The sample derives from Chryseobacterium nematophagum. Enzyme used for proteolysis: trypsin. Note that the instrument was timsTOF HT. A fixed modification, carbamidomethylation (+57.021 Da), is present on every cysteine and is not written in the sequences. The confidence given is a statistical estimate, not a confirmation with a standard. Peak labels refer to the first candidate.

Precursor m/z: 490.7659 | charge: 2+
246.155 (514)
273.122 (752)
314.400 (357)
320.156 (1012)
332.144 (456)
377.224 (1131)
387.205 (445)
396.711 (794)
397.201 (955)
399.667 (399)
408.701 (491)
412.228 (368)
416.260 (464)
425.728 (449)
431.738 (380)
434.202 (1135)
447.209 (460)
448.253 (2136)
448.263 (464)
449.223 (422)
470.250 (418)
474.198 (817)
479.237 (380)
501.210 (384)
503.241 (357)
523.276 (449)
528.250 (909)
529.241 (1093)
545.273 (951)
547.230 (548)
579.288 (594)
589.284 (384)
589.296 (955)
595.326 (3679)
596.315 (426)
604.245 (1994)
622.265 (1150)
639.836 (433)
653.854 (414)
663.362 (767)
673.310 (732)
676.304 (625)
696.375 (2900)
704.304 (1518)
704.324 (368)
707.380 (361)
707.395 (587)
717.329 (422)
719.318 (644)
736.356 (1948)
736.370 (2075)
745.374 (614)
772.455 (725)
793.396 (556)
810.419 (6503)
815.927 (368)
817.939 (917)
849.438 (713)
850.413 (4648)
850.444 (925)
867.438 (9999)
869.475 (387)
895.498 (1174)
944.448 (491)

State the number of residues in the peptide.
The peptide is 9 residues long.

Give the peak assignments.
  867.438 y8
  810.419 y7
  850.413 y8-NH3
  595.326 y5
  696.375 y6
  434.202 int. NTFA
  377.224 y3
  397.201 y7-NH3²⁺
  396.711 y7-H2O²⁺
  849.438 y8-H2O
  793.396 y7-NH3
  448.263 y4
  449.223 int. FAMV
  717.329 b7-H2O

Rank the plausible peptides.
LGNTFAMVK
Reliability: very high

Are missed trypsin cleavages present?
No.

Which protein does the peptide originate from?
Gliding motility-associated C-terminal domain-containing protein (D1632_17905, A0A3M7L881), residues 252 to 260; it is shared, with other genes numbering 1.

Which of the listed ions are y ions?
y3, y4, y5, y6, y7 and y8.